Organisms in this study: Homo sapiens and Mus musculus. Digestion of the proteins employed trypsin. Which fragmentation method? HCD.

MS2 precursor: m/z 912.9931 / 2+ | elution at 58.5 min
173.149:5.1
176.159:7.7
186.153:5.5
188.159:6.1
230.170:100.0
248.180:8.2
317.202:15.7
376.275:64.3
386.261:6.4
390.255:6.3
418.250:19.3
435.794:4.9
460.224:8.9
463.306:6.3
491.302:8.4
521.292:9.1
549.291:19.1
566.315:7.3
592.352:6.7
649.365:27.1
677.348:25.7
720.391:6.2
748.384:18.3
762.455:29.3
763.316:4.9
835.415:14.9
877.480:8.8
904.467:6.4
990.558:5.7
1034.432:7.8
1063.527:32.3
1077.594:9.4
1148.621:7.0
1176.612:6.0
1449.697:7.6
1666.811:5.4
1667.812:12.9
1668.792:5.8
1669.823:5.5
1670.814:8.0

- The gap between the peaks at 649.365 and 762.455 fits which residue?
  The peaks are 113.090 apart, matching leucine or isoleucine (L/I) with residue mass 113.084.

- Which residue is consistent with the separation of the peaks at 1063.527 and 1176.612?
  The separation is 113.085, consistent with leucine or isoleucine (L/I) at residue mass 113.084.

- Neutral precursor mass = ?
  Computed: 1823.972 Da. Method: (m/z − 1.00728) × 2.

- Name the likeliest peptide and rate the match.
  [+229.1629]-STMQASLDLGTDK[+229.1629] (very strong)

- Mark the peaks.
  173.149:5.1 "unassigned"
176.159:7.7 "unassigned"
186.153:5.5 "unassigned"
188.159:6.1 "unassigned"
230.170:100.0 "whole tag"
248.180:8.2 "unassigned"
317.202:15.7 "b1"
376.275:64.3 "y1"
386.261:6.4 "unassigned"
390.255:6.3 "a2"
418.250:19.3 "b2"
435.794:4.9 "unassigned"
460.224:8.9 "unassigned"
463.306:6.3 "unassigned"
491.302:8.4 "y2"
521.292:9.1 "a3"
549.291:19.1 "b3"
566.315:7.3 "unassigned"
592.352:6.7 "y3"
649.365:27.1 "y4"
677.348:25.7 "b4"
720.391:6.2 "a5"
748.384:18.3 "b5"
762.455:29.3 "y5"
763.316:4.9 "unassigned"
835.415:14.9 "b6"
877.480:8.8 "y6"
904.467:6.4 "unassigned"
990.558:5.7 "y7"
1034.432:7.8 "unassigned"
1063.527:32.3 "b8"
1077.594:9.4 "y8"
1148.621:7.0 "a9"
1176.612:6.0 "b9"
1449.697:7.6 "b12"
1666.811:5.4 "unassigned"
1667.812:12.9 "unassigned"
1668.792:5.8 "unassigned"
1669.823:5.5 "unassigned"
1670.814:8.0 "unassigned"

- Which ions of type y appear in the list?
  y1, y2, y3, y4, y5, y6, y7 and y8.

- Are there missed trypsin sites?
  None present.

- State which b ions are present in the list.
  b1, b2, b3, b4, b5, b6, b8, b9 and b12.